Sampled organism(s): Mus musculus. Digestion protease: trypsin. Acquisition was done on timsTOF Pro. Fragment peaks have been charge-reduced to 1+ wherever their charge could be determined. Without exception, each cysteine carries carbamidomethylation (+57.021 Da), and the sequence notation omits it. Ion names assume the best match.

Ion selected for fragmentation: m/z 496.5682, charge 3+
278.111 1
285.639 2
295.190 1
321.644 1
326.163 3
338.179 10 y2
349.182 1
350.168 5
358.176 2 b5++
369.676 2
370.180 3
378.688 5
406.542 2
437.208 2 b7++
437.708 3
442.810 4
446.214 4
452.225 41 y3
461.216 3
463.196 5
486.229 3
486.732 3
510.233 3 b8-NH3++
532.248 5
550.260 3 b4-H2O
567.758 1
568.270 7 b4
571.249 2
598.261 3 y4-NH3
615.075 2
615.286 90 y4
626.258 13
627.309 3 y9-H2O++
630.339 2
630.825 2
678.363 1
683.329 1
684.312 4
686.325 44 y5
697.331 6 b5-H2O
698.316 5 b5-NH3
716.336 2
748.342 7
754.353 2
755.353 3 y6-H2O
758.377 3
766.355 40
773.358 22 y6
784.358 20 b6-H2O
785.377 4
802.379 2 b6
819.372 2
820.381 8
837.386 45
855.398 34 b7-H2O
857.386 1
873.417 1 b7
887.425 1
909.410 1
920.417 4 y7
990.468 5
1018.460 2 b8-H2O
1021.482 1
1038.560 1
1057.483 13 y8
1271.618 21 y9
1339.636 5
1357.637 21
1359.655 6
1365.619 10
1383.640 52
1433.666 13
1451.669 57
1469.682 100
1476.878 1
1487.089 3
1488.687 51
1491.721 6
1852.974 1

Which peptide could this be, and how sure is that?
ESK(+86.04)HFSAYNYR - very likely

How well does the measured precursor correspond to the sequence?
A theoretical m/z of 496.5686 puts the error at -0.9 ppm.

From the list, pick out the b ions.
b4, b5, b6 and b7.

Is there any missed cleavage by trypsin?
The peptide contains none.

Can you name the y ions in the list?
y2, y3, y4, y5, y6, y7, y8 and y9.